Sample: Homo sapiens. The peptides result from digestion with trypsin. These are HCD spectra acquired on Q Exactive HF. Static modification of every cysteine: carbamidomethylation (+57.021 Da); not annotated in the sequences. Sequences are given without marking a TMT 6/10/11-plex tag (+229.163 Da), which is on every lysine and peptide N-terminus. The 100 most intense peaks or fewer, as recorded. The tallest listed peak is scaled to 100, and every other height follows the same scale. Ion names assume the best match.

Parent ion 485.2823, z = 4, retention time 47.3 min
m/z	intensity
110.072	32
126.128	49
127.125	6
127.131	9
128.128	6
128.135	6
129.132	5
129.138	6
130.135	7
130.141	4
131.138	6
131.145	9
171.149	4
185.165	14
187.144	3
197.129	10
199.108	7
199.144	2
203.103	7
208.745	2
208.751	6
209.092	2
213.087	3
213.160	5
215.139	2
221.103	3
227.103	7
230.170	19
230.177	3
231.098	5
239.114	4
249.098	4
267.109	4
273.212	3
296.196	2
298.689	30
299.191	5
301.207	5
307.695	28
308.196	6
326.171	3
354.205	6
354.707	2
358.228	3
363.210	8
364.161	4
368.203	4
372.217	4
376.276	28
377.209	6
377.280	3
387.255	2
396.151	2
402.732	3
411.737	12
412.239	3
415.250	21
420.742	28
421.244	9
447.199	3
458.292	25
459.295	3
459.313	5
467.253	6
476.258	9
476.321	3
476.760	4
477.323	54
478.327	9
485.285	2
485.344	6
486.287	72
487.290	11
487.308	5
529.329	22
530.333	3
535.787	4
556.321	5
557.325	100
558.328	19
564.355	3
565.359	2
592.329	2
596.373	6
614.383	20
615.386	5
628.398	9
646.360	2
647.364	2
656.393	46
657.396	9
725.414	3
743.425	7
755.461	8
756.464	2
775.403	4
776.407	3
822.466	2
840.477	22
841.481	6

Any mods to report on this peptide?
No, none to report.

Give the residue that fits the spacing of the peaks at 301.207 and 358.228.
For a gap of 57.021, the match is glycine (G), with residue mass 57.021.

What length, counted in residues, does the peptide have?
It has 15 residues.

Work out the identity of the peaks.
y1: 376.276
y2: 477.323
y3: 614.383
y3^2: 307.695
y4: 743.425
y4^2: 372.217
y5: 840.477
y5^2: 420.742
y7^2: 535.787
y8^2: 592.329
b1: 301.207
b2: 358.228
b3: 415.250
b5: 557.325
b6: 656.393
b7: 755.461
y2-18: 459.313
y3-18: 596.373
y3-18^2: 298.689
y4-18: 725.414
y4-18^2: 363.210
y5-18: 822.466
y5-18^2: 411.737
y6-18^2: 476.258
a1: 273.212
a3: 387.255
a5: 529.329
a6: 628.398
p^4: 485.285
int. VV-28: 171.149
int. VI-28: 185.165
int. IT-28: 187.144
int. IT-18: 197.129
int. EP-28: 199.108
int. VV: 199.144
int. TE-28: 203.103
int. EP-18: 209.092
int. TE-18: 213.087
int. VI: 213.160
int. IT: 215.139
int. HT-18: 221.103
int. EP: 227.103
int. TE: 231.098
int. HT: 239.114
int. EH-18: 249.098
int. EH: 267.109
int. PEH: 364.161
imm H: 110.072
whole tag: 230.170
tag reporter: 126.128
tag reporter: 127.125
tag reporter: 127.131
tag reporter: 128.128
tag reporter: 128.135
tag reporter: 129.132
tag reporter: 129.138
tag reporter: 130.135
tag reporter: 130.141
tag reporter: 131.138
tag reporter: 131.145
y3-18^2 M+1: 299.191
y3^2 M+1: 308.196
y1 M+1: 377.280
y5-18^2 M+1: 412.239
y5^2 M+1: 421.244
y6-18^2 M+1: 476.760
y2 M+1: 478.327
a5 M+1: 530.333
b5 M+1: 558.328
y3 M+1: 615.386
b6 M+1: 657.396
b7 M+1: 756.464
y5 M+1: 841.481

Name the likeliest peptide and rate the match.
  AGGAAVVITEPEHTK, probability 99%

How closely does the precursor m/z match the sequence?
Against the calculated m/z of 485.2820, the error is +0.7 ppm.

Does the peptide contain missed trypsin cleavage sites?
No missed sites.